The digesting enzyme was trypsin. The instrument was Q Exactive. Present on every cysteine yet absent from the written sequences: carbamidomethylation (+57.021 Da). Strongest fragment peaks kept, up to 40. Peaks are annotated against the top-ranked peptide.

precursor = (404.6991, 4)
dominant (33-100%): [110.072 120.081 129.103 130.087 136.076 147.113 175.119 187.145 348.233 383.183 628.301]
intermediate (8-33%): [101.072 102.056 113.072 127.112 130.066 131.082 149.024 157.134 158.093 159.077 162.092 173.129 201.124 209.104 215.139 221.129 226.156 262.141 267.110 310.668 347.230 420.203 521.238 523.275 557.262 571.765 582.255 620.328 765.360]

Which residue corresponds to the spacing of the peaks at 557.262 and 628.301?
For a gap of 71.039, the match is alanine (A), with residue mass 71.037.

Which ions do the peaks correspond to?
- y_1 +R, 175.119
- y_3 +NM, 420.203
- y_4 +H, 557.262
- y_5 +A, 628.301
- y_6 +H, 765.360
- y_6++, 383.183
- y_8++ +FE, 521.238
- y_9++ +T, 571.765
- b_2 +TG, 159.077
- y_1-NH3, 158.093
- a_2, 131.082
- int TI-CO, 187.145
- int HA, 209.104
- int TI, 215.139
- int EH, 267.110
- imm(E), 102.056
- imm(H), 110.072
- imm(F), 120.081

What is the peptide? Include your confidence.
TGTITTFEHAHNMR, probability 0.99

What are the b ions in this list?
b2.